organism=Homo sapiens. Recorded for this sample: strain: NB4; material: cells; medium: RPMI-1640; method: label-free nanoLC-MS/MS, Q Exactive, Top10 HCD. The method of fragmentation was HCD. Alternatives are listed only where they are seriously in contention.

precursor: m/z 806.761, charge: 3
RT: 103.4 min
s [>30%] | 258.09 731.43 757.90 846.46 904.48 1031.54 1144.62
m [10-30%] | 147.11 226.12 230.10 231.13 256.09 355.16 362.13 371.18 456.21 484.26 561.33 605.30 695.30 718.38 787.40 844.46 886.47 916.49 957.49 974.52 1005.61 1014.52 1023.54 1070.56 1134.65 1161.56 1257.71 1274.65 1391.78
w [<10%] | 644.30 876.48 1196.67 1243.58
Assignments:
y(1): 147.11
y(5): 561.33
y(7): 731.43
y(8): 846.46
y(9): 974.52
y(10): 1031.54
y(11): 1144.62
y(12): 1257.71
y(14) 2+: 757.90
b(5): 605.30
b(6): 718.38
b(8): 904.48
b(10): 1161.56
b(11): 1274.65
y(9)-NH3: 957.49
y(10)-NH3: 1014.52
b(2)-H2O: 226.12
b(7)-H2O: 787.40
b(8)-H2O: 886.47
a(8): 876.48
internal PC(+57.02)-CO: 230.10
internal PC(+57.02): 258.09
internal PC(+57.02)I: 371.18
internal PC(+57.02)IL: 484.26
Candidates:
1) KDDVFLSVPC(+57.02)ILGQN(+0.98)GISDLVK 99%
Molecular formula: C107H176N26O35S | Calculated monoisotopic mass: 2417.2512 Da | Protein: L-lactate dehydrogenase A chain (LDHA, P00338) | Residues: 284-305 | Organism: Homo sapiens | Observed mass: 2417.261 Da | Stretches of unproven order: K1-F5, S7-V8, P9-C10, G16-I17, S18-V21